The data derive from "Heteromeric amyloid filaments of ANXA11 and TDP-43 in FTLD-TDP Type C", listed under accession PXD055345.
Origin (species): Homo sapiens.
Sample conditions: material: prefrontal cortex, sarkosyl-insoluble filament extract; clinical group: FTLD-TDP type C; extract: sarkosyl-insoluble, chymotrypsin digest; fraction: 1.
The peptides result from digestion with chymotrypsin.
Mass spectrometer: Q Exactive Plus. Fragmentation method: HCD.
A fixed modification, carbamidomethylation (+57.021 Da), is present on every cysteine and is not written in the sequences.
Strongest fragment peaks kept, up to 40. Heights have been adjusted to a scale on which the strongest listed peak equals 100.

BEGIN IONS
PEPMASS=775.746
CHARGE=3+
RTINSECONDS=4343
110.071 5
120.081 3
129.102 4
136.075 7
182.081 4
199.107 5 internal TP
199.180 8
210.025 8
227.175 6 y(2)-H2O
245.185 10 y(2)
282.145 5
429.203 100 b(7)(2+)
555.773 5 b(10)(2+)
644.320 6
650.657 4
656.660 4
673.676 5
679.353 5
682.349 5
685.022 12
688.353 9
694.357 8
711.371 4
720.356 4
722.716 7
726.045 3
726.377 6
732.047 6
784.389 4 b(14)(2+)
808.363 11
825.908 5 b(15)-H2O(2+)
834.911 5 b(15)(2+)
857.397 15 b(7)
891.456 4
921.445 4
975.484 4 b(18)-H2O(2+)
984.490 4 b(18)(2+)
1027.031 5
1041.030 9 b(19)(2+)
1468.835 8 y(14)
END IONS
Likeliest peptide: RRWEGGDPGVSNQKTPTTILL, probable, 90%
Mods: none
Calculated monoisotopic mass: 2324.2237 Da
Intensity explained: 53%
Bond coverage: 6 of 20
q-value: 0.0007
Specificity: one end was not made by the enzyme
Residues whose order the peaks leave open: R1-D7, P8-V10, S11-K14, P16-T18